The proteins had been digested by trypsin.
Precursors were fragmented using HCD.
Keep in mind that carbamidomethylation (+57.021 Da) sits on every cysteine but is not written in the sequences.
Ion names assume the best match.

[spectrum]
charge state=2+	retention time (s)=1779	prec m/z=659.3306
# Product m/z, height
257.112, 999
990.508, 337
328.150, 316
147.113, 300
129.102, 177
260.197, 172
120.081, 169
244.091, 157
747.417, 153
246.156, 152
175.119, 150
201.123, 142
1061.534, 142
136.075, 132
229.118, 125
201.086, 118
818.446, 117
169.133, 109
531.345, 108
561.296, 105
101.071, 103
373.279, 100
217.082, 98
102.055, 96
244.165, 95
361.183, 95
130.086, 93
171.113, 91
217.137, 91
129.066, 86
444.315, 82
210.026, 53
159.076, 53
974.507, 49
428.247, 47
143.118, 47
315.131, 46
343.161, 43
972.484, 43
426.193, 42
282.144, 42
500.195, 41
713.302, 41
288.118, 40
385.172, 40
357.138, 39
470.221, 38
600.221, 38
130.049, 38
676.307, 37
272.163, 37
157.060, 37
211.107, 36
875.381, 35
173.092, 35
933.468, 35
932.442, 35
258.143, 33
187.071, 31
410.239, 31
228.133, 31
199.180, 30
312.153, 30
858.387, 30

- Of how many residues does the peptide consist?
  Residues: 13.

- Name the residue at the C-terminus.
  K, that is, lysine.

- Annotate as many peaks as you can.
  147.11 y1; 260.20 y2; 373.28 y3; 444.32 y4; 531.35 y5; 747.42 y7; 818.45 y8; 933.47 y9; 990.51 y10; 1061.53 y11; 257.11 b2; 328.15 b3; 385.17 b4; 500.20 b5; 129.10 y1-H2O; 130.09 y1-NH3; 972.48 y10-H2O; 130.05 a1; 229.12 a2; 101.07 int. AG-CO; 129.07 int. AG; 143.12 int. VA-CO; 159.08 int. AS; 171.11 int. VA; 187.07 int. DA; 217.08 int. SE; 228.13 int. VAG; 244.09 int. AGD; 288.12 int. ASE; 315.13 int. AGDA; 343.16 int. VAGD; 102.06 immonium E

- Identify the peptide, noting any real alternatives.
  (ac)-DVAGDASESALLK
Confidence: firm, 99%

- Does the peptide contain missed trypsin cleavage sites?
  None.

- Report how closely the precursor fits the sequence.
  We calculate m/z 659.3303, so the error is +0.5 ppm.

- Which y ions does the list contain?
  y1, y2, y3, y4, y5, y7, y8, y9, y10 and y11.

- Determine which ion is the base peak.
  At m/z 257.112: b2, corresponding to the first 2 residues (DV), charge 1+.